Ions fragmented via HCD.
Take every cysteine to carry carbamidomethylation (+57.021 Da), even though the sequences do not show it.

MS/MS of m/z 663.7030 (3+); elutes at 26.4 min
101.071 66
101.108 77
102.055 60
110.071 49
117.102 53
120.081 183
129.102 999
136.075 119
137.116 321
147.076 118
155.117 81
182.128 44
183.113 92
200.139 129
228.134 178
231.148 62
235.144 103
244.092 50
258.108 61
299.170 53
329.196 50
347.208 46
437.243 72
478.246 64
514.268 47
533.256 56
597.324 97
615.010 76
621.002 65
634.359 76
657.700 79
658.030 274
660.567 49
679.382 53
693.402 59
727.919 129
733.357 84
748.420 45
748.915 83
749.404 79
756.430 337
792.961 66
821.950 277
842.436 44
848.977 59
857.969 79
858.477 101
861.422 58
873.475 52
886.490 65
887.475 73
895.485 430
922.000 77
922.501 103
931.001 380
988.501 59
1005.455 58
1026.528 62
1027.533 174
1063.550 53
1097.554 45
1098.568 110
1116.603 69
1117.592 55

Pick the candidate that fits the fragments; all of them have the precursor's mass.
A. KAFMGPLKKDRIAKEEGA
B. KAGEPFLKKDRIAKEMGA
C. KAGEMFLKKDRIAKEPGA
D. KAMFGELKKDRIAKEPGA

A = KAFMGPLKKDRIAKEEGA.

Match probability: 0.99
Ion assignments: a_1 (101.108); imm(E) (102.055); imm(F) (120.081); y_2 (147.076); b_2-H2O (182.128); b_2-NH3 (183.113); b_2 (200.139); y_3-H2O (258.108); b_3-H2O (329.196); b_3 (347.208); y_8^2+ (437.243); b_4 (478.246); y_5 (533.256); y_16^3+ (597.324); y_17^3+ (621.002); prec-H2O^3+ (657.700); prec-NH3^3+ (658.030); b_12^2+ (693.402); y_13^2+ (727.919); y_14^2+ (756.430); b_14^2+ (792.961); y_15^2+ (821.950); b_15-NH3^2+ (848.977); y_8 (873.475); y_16-H2O^2+ (886.490); y_16^2+ (895.485); y_17-NH3^2+ (922.501); y_17^2+ (931.001); y_9 (988.501)